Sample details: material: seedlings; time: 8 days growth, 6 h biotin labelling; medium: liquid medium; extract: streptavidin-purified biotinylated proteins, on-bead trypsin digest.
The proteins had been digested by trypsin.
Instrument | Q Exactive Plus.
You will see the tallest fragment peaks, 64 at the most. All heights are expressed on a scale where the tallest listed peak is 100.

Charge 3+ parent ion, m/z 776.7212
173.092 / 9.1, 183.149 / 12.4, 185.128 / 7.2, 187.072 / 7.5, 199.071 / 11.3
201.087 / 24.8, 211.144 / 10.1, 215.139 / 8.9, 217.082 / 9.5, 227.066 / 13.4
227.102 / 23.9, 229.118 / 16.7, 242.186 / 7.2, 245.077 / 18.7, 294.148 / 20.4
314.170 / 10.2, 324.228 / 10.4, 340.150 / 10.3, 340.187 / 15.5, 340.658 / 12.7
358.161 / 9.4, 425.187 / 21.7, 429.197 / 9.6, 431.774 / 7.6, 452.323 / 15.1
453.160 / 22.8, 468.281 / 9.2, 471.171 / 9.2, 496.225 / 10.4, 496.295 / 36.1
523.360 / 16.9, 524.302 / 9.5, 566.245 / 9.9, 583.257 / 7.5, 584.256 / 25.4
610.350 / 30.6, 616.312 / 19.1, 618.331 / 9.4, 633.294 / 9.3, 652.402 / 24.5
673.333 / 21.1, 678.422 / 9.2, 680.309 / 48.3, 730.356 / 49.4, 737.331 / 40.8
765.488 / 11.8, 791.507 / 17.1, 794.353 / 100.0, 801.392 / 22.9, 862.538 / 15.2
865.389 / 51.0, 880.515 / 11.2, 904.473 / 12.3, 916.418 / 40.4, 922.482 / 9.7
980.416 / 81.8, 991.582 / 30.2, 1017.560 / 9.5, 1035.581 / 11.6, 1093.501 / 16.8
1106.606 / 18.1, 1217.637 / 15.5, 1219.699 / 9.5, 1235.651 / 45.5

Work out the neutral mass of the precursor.
2327.142 Da, which is the difference m/z − 1.00728 multiplied by 3.

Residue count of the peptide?
The peptide is 22 residues long.

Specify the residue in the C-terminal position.
K = lysine.

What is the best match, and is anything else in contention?
  EDPELKPILAEIDAGGPSAMM[Oxidation]K (0.95)

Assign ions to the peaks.
173.092 internal AE-CO | 183.149 internal PI-CO | 185.128 internal LA | 187.072 internal DA | 201.087 internal AE | 211.144 internal PI | 217.082 a(2)+ | 227.066 b(2)-H2O+ | 227.102 internal PE | 229.118 internal ID | 242.186 internal LK | 245.077 b(2)+ | 294.148 y(2)+ | 314.170 internal LAE | 324.228 internal PIL | 340.150 internal EID-H2O | 340.187 internal PEL | 340.658 y(6)++ | 358.161 internal EID | 425.187 y(3)+ | 429.197 internal AEID | 452.323 internal LKPI | 453.160 b(4)-H2O+ | 468.281 internal PELK | 471.171 b(4)+ | 496.225 y(4)+ | 566.245 b(5)-H2O+ | 583.257 y(5)+ | 584.256 b(5)+ | 616.312 y(6)-CH4SO+ | 618.331 b(11)++ | 673.333 y(7)-CH4SO+ | 678.422 internal PELKPI | 680.309 y(6)+ | 730.356 y(8)-CH4SO+ | 737.331 y(7)+ | 794.353 y(8)+ | 801.392 y(9)-CH4SO+ | 865.389 y(9)+ | 904.473 b(8)-H2O+ | 916.418 y(10)-CH4SO+ | 922.482 b(8)+ | 980.416 y(10)+ | 1017.560 b(9)-H2O+ | 1093.501 y(11)+ | 1106.606 b(10)+ | 1217.637 b(11)-H2O+ | 1235.651 b(11)+

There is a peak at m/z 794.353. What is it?
The m/z 794.353 peak is y(8)+, meaning the last 8 residues (GGPSAMMK), charge 1+.

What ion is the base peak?
The annotation at m/z 794.353 is y(8)+, which stands for the last 8 residues (GGPSAMMK), charge 1+.

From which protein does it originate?
Ankyrin repeat domain-containing protein 2B (AKR2B, Q29Q26), residues 161 to 182 (other genes whose proteins hold it: 2).

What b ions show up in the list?
b2, b4, b5, b8, b10 and b11.